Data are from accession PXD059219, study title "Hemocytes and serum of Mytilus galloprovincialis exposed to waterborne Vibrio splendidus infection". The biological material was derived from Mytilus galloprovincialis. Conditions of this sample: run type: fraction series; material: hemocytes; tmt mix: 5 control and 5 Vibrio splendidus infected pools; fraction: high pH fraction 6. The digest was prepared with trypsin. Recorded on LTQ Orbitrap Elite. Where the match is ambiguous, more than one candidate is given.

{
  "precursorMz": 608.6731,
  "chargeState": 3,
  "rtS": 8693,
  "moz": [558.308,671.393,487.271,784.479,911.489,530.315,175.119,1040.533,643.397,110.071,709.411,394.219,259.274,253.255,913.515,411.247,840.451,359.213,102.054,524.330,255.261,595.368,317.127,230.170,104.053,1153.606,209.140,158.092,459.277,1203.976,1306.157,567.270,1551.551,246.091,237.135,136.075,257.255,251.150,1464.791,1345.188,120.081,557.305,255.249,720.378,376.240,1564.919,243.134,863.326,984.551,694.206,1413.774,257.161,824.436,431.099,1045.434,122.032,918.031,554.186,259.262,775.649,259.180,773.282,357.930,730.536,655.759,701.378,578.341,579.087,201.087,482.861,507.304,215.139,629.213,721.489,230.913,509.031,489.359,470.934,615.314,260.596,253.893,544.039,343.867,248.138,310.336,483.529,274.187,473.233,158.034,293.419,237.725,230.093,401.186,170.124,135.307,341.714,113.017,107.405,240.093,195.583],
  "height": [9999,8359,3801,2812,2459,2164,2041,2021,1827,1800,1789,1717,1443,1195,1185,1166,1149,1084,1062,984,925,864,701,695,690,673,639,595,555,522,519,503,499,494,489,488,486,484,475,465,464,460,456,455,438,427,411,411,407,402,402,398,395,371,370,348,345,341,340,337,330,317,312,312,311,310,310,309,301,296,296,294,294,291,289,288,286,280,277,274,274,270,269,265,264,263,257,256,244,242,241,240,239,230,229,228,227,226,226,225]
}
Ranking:
#1 (+229.16)-EQALIEAMNAIHVR | 0.99
Mods: a TMT 6/10/11-plex tag on the N-terminus
Elemental formula: C76[13C]4H135N22[15N]O23S
Error: +2.6 ppm
Share of listed intensity explained: 71%
Bonds covered: 13 of 13
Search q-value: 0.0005
Order not shown by the fragments: none
Marked peaks: y1 175.119, y2 274.187, y3 411.247, y4 524.330, y5 595.368, y6 709.411, y7 840.451, y8 911.489, y9 1040.533, y10 1153.606, b1 359.213, b2 487.271, b3 558.308, b4 671.393, b5 784.479, b6 913.515, b7 984.551, b11 1413.774, y1-NH3 158.092, y2-NH3 257.161, y3-NH3 394.219, y4-NH3 507.304, y5-NH3 578.341, a2 459.277, a3 530.315, a4 643.397, int EA 201.087, int HV-CO 209.140, int IE-CO 215.139, int HV 237.135, int IE 243.134, int MN 246.091, int IH 251.150, int AMN 317.127, immonium E 102.054, immonium M 104.053, immonium H 110.071, intact tag 230.170